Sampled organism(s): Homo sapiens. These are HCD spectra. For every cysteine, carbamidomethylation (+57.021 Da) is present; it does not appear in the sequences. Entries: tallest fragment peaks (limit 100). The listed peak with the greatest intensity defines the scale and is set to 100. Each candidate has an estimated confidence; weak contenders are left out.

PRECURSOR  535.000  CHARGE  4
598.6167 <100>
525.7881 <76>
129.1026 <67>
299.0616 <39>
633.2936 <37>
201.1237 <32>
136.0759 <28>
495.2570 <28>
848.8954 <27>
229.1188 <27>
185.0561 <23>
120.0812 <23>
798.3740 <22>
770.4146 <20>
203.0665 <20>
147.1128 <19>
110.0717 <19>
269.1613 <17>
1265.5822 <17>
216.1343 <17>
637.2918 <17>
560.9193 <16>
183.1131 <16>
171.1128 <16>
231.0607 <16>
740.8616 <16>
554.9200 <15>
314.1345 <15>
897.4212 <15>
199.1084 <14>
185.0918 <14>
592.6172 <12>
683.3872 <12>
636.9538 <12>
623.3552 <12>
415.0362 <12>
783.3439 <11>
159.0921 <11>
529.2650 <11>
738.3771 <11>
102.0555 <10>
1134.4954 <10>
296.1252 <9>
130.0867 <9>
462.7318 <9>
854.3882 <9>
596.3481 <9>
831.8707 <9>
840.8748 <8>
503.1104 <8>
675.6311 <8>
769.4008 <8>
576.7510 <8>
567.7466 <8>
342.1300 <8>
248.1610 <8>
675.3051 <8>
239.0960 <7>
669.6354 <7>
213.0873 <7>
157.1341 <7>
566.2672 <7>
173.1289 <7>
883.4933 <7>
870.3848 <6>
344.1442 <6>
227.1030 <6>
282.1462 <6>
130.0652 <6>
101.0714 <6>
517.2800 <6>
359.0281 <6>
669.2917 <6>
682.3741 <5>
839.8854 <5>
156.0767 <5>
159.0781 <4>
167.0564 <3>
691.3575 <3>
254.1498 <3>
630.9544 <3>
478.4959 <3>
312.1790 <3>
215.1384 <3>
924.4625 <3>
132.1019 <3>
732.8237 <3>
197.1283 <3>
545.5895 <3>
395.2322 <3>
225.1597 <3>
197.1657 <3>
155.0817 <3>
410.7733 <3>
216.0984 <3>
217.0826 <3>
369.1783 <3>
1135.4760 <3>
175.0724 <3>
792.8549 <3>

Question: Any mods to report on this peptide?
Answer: No, none to report.

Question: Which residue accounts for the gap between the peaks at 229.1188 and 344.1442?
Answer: The residue matching the gap of 115.0254 is aspartate (D), residue mass 115.0269.

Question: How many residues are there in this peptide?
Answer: The peptide is 18 residues long.

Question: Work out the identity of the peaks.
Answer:
ion	m/z
y1+	132.1019
y2+	269.1613
y4+	495.2570
y5+	623.3552
y5++	312.1790
y6+	738.3771
y7+	924.4625
y7++	462.7318
y10+	1265.5822
y10++	633.2936
y12++	740.8616
y13++	798.3740
y14++	848.8954
y14+++	566.2672
y15++	897.4212
y15+++	598.6167
y16+++	636.9538
y17+++	675.3051
b2+	229.1188
b3+	344.1442
b15++	870.3848
b17+++	669.2917
y14-H2O++	839.8854
b8-H2O+	854.3882
a2+	201.1237
internal DPT-H2O	296.1252
internal DPT	314.1345
internal PED	342.1300
internal PTDSK	529.2650
E immonium	102.0555
H immonium	110.0717
W immonium	159.0921
y16+++ 13C	637.2918

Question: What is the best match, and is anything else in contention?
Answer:
1. IDDPTDSKPEDWDKPEHI (confidence 99%)

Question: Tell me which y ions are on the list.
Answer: y1, y2, y4, y5, y6, y7, y10, y12, y13, y14, y15, y16 and y17.

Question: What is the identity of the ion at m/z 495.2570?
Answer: m/z 495.2570 = y4+; the last 4 residues (PEHI), charge 1+.